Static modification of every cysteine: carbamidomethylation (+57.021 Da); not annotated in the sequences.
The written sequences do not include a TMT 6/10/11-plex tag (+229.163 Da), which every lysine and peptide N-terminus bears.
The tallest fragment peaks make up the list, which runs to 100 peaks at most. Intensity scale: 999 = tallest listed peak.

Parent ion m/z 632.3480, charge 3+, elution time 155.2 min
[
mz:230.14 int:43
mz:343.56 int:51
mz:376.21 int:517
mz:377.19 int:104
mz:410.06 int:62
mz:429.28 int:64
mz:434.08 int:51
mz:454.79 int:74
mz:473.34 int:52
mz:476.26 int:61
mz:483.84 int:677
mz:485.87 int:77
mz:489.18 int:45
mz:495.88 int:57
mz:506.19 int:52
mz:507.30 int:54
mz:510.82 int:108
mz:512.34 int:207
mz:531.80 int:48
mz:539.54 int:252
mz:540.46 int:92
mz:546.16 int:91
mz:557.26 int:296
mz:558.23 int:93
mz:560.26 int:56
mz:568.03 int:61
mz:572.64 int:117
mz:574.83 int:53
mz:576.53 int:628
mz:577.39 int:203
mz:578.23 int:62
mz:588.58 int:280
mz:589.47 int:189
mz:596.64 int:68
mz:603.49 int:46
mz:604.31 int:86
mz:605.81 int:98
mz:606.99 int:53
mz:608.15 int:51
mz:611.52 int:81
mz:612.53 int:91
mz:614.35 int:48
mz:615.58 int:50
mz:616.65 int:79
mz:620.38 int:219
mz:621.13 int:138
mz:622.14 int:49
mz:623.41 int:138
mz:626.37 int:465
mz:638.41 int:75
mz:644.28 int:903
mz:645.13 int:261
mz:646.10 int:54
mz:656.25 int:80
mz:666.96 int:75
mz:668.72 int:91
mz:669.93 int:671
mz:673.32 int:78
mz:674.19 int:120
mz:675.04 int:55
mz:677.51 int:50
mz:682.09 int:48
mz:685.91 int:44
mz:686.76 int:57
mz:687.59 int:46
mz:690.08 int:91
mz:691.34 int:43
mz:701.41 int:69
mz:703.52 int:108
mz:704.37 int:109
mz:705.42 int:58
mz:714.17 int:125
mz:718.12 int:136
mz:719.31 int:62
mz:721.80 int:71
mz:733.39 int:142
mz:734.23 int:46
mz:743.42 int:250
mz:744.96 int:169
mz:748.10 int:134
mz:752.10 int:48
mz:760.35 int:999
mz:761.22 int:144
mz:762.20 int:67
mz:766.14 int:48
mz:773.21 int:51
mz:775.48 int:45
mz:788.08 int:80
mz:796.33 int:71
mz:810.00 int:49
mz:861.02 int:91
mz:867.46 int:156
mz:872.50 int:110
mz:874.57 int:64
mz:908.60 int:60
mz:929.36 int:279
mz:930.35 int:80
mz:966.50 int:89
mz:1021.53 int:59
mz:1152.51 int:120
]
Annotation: 557.26 [y5], 644.28 [y6 +S], 743.42 [y7 +V], 872.50 [y8 +E], 929.36 [y9 +G], 760.35 [y14++], 476.26 [b2 +FV], 704.37 [b4 +PM], 867.46 [b5 +Y], 966.50 [b6 +V], 483.84 [b6++], 512.34 [b7++ +G], 1152.51 [b8 +E], 576.53 [b8++], 669.93 [b10++ +VS], 861.02 [b14++], 558.23 [y5 iso1], 645.13 [y6 iso1], 705.42 [b4 iso1], 930.35 [y9 iso1]
Best hit: FVPMYVGEVSPTALR (prob. 0.99)
Modified residues: only the fixed ones
Formula: C85[13C]4H140N19[15N]O23S
Bonds covered: 10 of 14
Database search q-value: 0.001
Source protein: Solute carrier family 2, facilitated glucose transporter member 1 (SLC2A1, P11166)
Protein's organism: Homo sapiens
Specificity: one end was not made by the enzyme
Order not fixed by the main ion series: P3-M4, P11-L14

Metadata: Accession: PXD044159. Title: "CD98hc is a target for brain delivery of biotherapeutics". The biological source of the sample is Homo sapiens. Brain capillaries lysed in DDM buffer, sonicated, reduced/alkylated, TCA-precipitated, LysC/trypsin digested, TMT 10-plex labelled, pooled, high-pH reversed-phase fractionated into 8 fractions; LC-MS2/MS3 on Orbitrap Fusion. Peptides were produced with trypsin as the protease. MS2 spectra: CID, acquired on Orbitrap Fusion. Expect fragment mass errors of up to 0.5 m/z.